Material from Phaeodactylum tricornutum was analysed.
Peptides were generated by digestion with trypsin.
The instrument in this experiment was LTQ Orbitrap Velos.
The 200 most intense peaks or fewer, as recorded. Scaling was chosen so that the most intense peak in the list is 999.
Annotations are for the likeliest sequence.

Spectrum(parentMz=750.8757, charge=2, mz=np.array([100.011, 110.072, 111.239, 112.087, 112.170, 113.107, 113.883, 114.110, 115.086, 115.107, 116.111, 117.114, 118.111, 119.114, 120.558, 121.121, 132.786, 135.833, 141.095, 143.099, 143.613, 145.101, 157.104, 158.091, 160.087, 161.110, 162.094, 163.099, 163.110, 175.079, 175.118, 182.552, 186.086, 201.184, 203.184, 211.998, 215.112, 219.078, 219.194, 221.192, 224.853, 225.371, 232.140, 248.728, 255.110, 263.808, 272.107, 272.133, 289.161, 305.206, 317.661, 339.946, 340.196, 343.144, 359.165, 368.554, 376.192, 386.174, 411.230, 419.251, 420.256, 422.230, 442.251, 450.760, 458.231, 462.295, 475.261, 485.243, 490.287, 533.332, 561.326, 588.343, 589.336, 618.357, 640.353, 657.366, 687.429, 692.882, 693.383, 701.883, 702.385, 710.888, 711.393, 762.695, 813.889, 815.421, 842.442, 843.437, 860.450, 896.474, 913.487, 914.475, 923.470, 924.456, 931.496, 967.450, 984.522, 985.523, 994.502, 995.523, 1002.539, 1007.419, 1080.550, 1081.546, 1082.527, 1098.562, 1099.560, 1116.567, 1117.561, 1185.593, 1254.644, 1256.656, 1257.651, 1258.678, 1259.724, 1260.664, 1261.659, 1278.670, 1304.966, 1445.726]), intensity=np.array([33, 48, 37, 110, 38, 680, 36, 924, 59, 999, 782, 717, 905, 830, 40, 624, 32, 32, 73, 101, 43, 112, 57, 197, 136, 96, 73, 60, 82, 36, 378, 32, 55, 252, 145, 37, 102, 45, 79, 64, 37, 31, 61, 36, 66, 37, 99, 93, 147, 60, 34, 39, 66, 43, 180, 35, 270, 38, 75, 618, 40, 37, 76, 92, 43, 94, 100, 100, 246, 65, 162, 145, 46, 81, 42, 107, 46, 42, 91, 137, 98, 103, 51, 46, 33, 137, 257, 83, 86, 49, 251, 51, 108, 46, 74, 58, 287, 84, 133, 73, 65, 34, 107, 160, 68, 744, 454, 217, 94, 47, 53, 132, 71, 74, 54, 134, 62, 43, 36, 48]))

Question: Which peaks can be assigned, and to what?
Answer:
112.087: Imm-R-NH3
113.107: reporter ion
114.110: reporter ion
115.107: reporter ion
116.111: reporter ion
117.114: reporter ion
118.111: reporter ion
119.114: reporter ion
121.121: reporter ion
158.091: y1-NH3
175.118: y1
186.086: int GQ
215.112: y2-NH3
232.140: y2
272.133: y3-NH3
289.161: y3
359.165: y4-NH3
376.192: y4
419.251: b1
420.256: b1 13C
458.231: y5-NH3
462.295: a2
475.261: y5
490.287: b2
533.332: a3
561.326: b3
588.343: y6
618.357: b4
657.366: y7-H3PO4
701.883: prec-H3PO4 2+
702.385: prec-H3PO4 2+ 13C
815.421: b6-H3PO4
842.442: y9-H3PO4
913.487: y10-H3PO4
984.522: y11-H3PO4
985.523: y11-H3PO4 13C

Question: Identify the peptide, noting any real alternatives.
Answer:
- (+304.21)-NAAGQS(+79.97)LVSGGR | 0.99

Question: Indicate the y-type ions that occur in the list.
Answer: y1, y2, y3, y4, y5 and y6.

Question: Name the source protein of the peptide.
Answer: ADP,ATP carrier protein (PTTT1_LOCUS49592, A0A8J9TDT0), residues 60 to 71.

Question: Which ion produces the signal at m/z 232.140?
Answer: mz=232.140; ion=y2; description=the last 2 residues (GR), charge 1+